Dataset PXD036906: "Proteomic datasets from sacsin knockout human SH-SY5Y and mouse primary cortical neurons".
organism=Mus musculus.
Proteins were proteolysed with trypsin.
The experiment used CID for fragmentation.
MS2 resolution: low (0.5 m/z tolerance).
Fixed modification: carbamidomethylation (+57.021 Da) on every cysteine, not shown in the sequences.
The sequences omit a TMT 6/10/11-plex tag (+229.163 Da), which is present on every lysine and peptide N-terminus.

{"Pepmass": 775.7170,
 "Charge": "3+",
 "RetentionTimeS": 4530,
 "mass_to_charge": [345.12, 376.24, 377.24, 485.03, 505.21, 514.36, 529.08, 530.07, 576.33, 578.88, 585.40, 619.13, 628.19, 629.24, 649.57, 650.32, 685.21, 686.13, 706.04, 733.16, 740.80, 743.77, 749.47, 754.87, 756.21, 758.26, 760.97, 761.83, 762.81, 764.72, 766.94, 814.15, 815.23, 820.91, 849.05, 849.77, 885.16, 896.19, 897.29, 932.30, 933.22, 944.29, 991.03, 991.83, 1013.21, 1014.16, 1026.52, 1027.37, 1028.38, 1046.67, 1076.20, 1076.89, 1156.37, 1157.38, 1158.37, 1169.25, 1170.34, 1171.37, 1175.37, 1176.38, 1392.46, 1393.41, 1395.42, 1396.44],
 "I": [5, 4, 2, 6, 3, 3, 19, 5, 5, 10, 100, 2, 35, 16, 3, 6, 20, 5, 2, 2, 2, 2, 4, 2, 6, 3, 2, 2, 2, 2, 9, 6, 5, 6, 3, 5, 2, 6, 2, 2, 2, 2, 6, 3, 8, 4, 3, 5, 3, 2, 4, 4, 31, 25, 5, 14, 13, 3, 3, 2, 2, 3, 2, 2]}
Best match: WIVPGGGMEPEEEPDGAAVR, probable
PTMs: only the fixed ones
Elemental formula: C99[13C]4H158N25[15N]O33S
Calculated mass: 2324.1310 Da
Precursor mass error: -0.8 ppm
Matched intensity: 67%
Backbone bonds with an ion: 8 of 19
Organism: Mus musculus
Order not shown by the fragments: W1-I2, P4-G6, G7-M8, P10-E12, P14-A17, A18-R20
Explained peaks: 345.12: y3 | 529.08: b2 | 530.07: b2 iso1 | 578.88: b9^2+ | 585.40: y11^2+ | 628.19: b3 | 629.24: b3 iso1 | 649.57: y12^2+ | 685.21: y7 | 686.13: y7 iso1 | 743.77: y14^2+ | 756.21: b12^2+ | 814.15: y8 | 1027.37: b8 | 1028.38: b8 iso1 | 1156.37: b9 | 1157.38: b9 iso1 | 1169.25: y11 | 1170.34: y11 iso1